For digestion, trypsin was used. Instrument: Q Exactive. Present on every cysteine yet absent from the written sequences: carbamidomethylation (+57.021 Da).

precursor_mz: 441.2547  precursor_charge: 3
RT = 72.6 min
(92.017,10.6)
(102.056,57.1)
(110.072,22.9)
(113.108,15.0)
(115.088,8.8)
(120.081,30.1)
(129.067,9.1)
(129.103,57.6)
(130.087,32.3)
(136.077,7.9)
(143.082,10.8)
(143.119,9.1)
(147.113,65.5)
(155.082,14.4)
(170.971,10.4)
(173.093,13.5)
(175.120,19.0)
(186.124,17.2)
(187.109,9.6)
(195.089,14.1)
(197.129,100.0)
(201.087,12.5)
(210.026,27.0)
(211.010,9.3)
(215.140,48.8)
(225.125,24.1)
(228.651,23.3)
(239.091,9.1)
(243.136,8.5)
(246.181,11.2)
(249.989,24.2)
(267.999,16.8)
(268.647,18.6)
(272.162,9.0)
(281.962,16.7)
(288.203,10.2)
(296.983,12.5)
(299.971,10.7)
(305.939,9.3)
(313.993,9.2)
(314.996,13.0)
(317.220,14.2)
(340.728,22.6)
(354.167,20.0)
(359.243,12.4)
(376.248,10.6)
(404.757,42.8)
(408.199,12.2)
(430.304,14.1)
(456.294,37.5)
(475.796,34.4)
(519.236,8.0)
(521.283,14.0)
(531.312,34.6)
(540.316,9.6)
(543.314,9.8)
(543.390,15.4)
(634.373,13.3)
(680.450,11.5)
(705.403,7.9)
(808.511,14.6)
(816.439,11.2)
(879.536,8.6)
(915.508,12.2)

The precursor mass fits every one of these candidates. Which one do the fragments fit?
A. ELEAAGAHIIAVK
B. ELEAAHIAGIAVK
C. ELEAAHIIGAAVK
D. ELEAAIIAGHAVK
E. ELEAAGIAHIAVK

The peptide is ELEAAGAHIIAVK (A). Tally of matched b and y ions: 13 for A, 10 for B, 9 for C, 9 for D and 11 for E.

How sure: 99%
Identified fragments:
102.056 a1
110.072 H immonium
115.088 internal AA-CO
129.067 internal AG
129.103 y1-H2O
130.087 y1-NH3
143.082 internal AA
147.113 y1
173.093 internal EA-CO
201.087 internal EA
215.140 a2
225.125 b2-H2O
243.136 b2
246.181 y2
317.220 y3
340.728 y6^2
354.167 b3-H2O
376.248 y7^2
404.757 y8^2
430.304 y4
475.796 y10^2
531.312 y11-H2O^2
540.316 y11^2
543.390 y5
680.450 y6
808.511 y8